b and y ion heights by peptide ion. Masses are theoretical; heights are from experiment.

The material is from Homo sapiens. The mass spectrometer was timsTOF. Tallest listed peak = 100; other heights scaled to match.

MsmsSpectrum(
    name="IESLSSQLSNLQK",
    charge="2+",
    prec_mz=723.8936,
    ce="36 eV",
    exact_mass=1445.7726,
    peaks=[(243.134, 47, "b2"), (275.171, 11, "y2"), (330.166, 50, "b3"), (388.255, 10, "y3"), (443.250, 12, "b4"), (502.298, 26, "y4"), (530.282, 13, "b5"), (589.330, 67, "y5"), (617.314, 3, "b6"), (702.414, 46, "y6"), (745.373, 11, "b7"), (830.473, 32, "y7"), (858.457, 10, "b8"), (917.505, 52, "y8"), (945.489, 2, "b9"), (1004.537, 100, "y9"), (1059.532, 4, "b10"), (1117.621, 18, "y10"), (1172.616, 7, "b11"), (1204.653, 46, "y11"), (1300.674, 4, "b12"), (1333.696, 7, "y12")]
)

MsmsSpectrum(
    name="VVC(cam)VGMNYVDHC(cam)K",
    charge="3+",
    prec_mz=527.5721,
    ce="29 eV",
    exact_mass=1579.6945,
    peaks=[(307.143, 39, "y2"), (359.175, 37, "b3"), (444.202, 25, "y3"), (458.243, 41, "b4"), (468.206, 87, "y7^2"), (559.229, 49, "y4"), (562.237, 59, "y9^2"), (611.771, 61, "y10^2"), (646.305, 56, "b6"), (658.298, 24, "y5"), (691.786, 100, "y11^2"), (741.320, 46, "y12^2"), (821.361, 48, "y6"), (935.404, 38, "y7"), (1066.444, 37, "y8"), (1123.466, 25, "y9"), (1222.534, 16, "y10")]
)

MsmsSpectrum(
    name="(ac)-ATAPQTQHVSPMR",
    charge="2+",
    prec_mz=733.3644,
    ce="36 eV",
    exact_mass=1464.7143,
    peaks=[(286.140, 68, "b3"), (306.159, 89, "y2"), (383.193, 68, "b4"), (403.212, 70, "y3"), (490.244, 53, "y4"), (589.313, 54, "y5"), (612.299, 100, "b6"), (726.372, 73, "y6"), (740.357, 94, "b7"), (854.430, 72, "y7"), (877.416, 46, "b8"), (955.478, 41, "y8"), (976.485, 41, "b9"), (1063.517, 71, "b10"), (1083.536, 42, "y9"), (1180.589, 68, "y10"), (1251.626, 44, "y11")]
)

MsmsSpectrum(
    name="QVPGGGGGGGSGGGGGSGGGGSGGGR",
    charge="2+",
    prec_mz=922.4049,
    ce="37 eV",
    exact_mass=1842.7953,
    peaks=[(228.134, 75, "b2"), (289.162, 42, "y3"), (325.187, 85, "b3"), (346.183, 50, "y4"), (439.230, 81, "b5"), (604.280, 68, "y8"), (661.301, 49, "y9"), (667.316, 87, "b9"), (748.333, 70, "y10"), (811.369, 37, "b11"), (862.376, 51, "y12"), (868.391, 50, "b12"), (919.398, 100, "y13"), (976.419, 61, "y14"), (1033.441, 51, "y15"), (1039.455, 59, "b15"), (1177.494, 31, "y17"), (1240.530, 58, "b18"), (1354.573, 45, "b20"), (1405.580, 41, "y21"), (1519.623, 81, "y23"), (1616.676, 24, "y24")]
)

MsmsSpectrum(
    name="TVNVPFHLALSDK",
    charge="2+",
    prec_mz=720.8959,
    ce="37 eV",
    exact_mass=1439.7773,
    peaks=[(315.166, 95, "b3"), (414.235, 100, "b4"), (511.287, 48, "b5"), (533.293, 32, "y5"), (646.377, 58, "y6"), (783.436, 74, "y7"), (795.415, 40, "b7"), (930.504, 57, "y8"), (979.536, 42, "b9"), (1027.557, 45, "y9"), (1092.620, 39, "b10"), (1126.625, 40, "y10"), (1240.668, 53, "y11"), (1294.679, 80, "b12")]
)

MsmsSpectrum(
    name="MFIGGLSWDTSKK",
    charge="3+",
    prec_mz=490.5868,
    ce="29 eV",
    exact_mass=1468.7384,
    peaks=[(362.240, 100, "y3"), (426.217, 44, "y7^2"), (449.222, 21, "b4"), (463.287, 48, "y4"), (506.243, 90, "b5"), (539.780, 65, "y10^2"), (578.314, 74, "y5"), (596.322, 85, "y11^2"), (619.327, 18, "b6"), (706.359, 83, "b7"), (764.394, 21, "y6"), (851.426, 43, "y7"), (964.510, 34, "y8"), (1021.531, 55, "y9"), (1078.553, 61, "y10")]
)

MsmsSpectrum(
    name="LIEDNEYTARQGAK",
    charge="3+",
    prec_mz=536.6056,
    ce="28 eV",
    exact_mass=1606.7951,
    peaks=[(227.175, 88, "b2"), (356.218, 96, "b3"), (512.265, 67, "y9^2"), (626.799, 67, "y11^2"), (691.321, 100, "y12^2"), (747.863, 90, "y13^2"), (877.394, 43, "b7"), (894.479, 48, "y8"), (1023.522, 38, "y9"), (1252.592, 64, "y11")]
)